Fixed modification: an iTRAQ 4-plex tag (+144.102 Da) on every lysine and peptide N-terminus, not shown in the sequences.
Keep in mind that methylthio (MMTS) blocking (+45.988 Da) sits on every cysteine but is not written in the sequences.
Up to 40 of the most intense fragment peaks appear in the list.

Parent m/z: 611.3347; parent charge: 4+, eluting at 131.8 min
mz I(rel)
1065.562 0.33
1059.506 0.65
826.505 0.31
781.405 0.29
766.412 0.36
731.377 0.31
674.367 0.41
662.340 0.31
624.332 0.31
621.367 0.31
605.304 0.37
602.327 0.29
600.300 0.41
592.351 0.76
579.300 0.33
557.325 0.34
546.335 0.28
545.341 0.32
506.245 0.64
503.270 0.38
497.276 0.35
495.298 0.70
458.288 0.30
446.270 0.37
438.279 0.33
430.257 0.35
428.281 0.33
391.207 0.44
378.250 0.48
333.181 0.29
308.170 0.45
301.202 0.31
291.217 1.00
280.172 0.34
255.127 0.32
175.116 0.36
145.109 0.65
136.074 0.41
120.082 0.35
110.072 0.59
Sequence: MTEVGELLRPQGVDVEVISAR
P(correct): 90%
Calculated mass: 2441.3070 Da | Error: +1.1 ppm | Source protein: DNA-directed RNA polymerase subunit alpha (rpoA, A0A2W1K6M9) | Location: 1-21 | Organism: Acidithiobacillus ferrooxidans
Marked peaks: y1 at 175.116, y4 at 446.270, y5 at 545.341, b3 at 506.245, b4 at 605.304, b5 at 662.340, cleaved tag at 145.109

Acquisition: Sample from Acidithiobacillus ferrooxidans ATCC 53993. The sample: strain: ATCC 53993; material: cells; itraq mix: control (114), adapted to 100 mM CdSO4 (115), 60 min shock in 75 mM CdSO4 (116). Digestion of the proteins employed trypsin. The peptides were measured on TripleTOF 5600.